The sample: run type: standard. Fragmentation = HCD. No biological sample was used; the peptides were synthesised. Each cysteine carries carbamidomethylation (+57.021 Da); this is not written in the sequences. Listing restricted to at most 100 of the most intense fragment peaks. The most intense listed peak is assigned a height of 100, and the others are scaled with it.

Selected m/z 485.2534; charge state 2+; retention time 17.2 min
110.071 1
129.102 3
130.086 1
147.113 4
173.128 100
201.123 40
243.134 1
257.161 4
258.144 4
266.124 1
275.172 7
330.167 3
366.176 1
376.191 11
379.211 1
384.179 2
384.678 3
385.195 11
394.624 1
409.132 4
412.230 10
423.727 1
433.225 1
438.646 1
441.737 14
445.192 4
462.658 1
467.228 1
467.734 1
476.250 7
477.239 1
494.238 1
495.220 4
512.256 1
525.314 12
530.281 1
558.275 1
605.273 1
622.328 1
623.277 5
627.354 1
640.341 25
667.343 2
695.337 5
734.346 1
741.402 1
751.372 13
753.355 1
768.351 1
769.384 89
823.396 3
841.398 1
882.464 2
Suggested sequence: SLEDLHQK (prob. 0.99)
Molecular formula: C41H68N12O15
Error: -0.5 ppm
Backbone bonds with an ion: 7 of 7
Measured neutral mass: 968.492 Da
Order not fixed by the main ion series: none
Annotated peaks:
110.071: H immonium
129.102: y1-H2O+
130.086: y1-NH3+
147.113: y1+
173.128: a2+
201.123: b2+
243.134: internal LE
257.161: y2-H2O+
258.144: y2-NH3+
266.124: internal HQ
275.172: y2+
330.167: b3+
366.176: internal DLH
376.191: y6-H2O++
379.211: internal LHQ
385.195: y6++
412.230: y3+
433.225: y7-NH3++
441.737: y7++
445.192: b4+
476.250: parent-H2O++
494.238: internal DLHQ
495.220: internal EDLH
525.314: y4+
530.281: a5+
558.275: b5+
622.328: y5-H2O+
640.341: y5+
667.343: a6+
695.337: b6+
751.372: y6-H2O+
769.384: y6+
823.396: b7+
882.464: y7+